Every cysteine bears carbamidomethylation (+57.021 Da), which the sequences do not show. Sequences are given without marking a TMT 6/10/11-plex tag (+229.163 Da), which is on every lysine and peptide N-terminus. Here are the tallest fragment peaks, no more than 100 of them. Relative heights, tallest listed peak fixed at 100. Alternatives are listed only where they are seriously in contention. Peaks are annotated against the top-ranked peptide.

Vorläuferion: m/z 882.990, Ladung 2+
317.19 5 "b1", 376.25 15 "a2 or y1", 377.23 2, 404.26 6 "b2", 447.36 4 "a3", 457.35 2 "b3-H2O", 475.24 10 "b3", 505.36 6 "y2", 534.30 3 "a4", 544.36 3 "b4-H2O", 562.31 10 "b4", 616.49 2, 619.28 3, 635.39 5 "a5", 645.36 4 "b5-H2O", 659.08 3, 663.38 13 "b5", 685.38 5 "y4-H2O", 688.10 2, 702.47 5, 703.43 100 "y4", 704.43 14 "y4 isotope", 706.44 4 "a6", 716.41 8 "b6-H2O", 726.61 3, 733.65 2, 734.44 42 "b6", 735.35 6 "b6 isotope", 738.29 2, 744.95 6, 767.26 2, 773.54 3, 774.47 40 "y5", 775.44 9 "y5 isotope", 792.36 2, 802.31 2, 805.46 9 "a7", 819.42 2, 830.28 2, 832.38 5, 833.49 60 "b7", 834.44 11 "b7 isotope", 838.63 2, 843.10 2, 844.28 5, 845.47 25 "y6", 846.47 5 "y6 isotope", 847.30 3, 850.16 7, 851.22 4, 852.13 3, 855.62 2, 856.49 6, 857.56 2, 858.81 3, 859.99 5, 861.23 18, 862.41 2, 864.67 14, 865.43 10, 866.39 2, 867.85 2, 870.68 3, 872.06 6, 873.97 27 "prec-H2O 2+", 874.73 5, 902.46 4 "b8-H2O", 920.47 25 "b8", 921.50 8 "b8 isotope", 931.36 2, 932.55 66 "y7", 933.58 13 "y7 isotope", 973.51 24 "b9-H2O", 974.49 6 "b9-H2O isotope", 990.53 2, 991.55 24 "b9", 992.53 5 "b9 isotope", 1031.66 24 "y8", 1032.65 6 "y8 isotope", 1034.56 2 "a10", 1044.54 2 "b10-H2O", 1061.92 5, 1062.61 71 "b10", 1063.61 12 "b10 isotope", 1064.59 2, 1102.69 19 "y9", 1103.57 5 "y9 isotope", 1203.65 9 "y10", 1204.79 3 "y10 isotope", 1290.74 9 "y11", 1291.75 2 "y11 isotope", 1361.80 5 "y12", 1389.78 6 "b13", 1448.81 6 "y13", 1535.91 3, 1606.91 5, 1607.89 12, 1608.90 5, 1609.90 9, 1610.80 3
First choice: SSASTAVSAAPTEK, 0.99
Mods: only the fixed ones
Elemental formula: C69[13C]8H131N17[15N]2O27
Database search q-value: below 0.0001
From protein: Glucocorticoid receptor (NR3C1, P04150)
Location: 141-154
Taxon: Homo sapiens
Precursor neutral mass: 1763.965 Da

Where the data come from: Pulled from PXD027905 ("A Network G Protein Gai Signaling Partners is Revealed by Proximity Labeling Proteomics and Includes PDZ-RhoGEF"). The sample was obtained from Homo sapiens. The protein sample was treated with trypsin for digestion. How were the spectra acquired? On Orbitrap Fusion, using CID. The fragment scans are low resolution (about ±0.5 m/z).